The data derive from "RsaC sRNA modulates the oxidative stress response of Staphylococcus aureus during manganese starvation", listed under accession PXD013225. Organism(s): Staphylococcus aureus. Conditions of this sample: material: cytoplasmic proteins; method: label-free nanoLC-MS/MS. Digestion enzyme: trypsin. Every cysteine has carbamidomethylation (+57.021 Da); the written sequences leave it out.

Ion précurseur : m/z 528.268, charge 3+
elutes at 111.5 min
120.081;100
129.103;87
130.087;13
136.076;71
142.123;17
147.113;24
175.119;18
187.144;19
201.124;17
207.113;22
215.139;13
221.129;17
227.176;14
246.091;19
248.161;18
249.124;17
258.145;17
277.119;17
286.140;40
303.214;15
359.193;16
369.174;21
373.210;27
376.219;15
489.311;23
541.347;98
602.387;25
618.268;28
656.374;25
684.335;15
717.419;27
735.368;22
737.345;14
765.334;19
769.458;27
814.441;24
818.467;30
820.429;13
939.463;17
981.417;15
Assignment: MDRQSFTDLIQTK
Posterior probability: 99%
Other possibilities: n/a
Backbone bonds with an ion: 8 of 12 | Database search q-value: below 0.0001 | Observed mass: 1581.782 Da
Fragment ions:
- 120.081: immonium F
- 129.103: y1-H2O
- 130.087: y1-NH3
- 147.113: y1
- 248.161: y2
- 359.193: y3-NH3
- 376.219: y3
- 489.311: y4
- 602.387: y5
- 618.268: b5
- 717.419: y6
- 737.345: a6
- 765.334: b6
- 818.467: y7
- 981.417: b8